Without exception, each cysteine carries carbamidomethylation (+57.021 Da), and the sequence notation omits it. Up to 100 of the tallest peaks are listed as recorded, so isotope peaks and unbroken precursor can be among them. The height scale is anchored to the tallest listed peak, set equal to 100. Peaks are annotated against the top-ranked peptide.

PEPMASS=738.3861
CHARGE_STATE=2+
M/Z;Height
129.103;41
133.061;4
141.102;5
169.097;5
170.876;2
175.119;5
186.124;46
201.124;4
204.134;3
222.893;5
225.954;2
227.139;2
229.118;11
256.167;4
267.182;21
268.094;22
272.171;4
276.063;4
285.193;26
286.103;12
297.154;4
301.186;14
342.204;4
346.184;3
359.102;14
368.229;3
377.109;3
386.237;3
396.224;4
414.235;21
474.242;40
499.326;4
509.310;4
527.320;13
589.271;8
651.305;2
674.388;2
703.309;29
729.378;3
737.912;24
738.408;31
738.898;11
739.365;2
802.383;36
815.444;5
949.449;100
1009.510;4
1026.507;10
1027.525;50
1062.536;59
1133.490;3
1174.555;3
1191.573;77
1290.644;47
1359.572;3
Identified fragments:
169.097  b2-NH3
175.119  y1
186.124  b2
201.124  int. VE-CO
229.118  int. VE
267.182  b3-H2O
285.193  b3
342.204  int. VEI
346.184  y3
386.237  a4
396.224  b4-H2O
414.235  b4
474.242  y4
499.326  a5
509.310  b5-H2O
527.320  b5
589.271  y5
674.388  b6
703.309  y6
729.378  parent-H2O²⁺
802.383  y7
949.449  y8
1062.536  y9
1174.555  y10-NH3
1191.573  y10
1290.644  y11
Leading candidate: GKVEIFVNDQGNR (99%)
Calculated monoisotopic mass: 1474.7528 Da | Precursor error: +3.3 ppm | Cleavages seen: 10 of 12 | Observed mass: 1474.758 Da | Order taken from the database: G1-K2, G11-N12

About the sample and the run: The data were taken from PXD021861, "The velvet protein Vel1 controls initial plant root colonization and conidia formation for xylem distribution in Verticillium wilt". Sample source (organism): Verticillium dahliae JR2. The sample: strain: JR2; material: mycelium; medium: potato dextrose medium; time: 72 h growth; extract: GFP-Trap affinity pull-down. Proteolysis: trypsin. Which instrument? Q Exactive HF. Where isotope peaks gave a fragment's charge, it was converted to its singly charged m/z.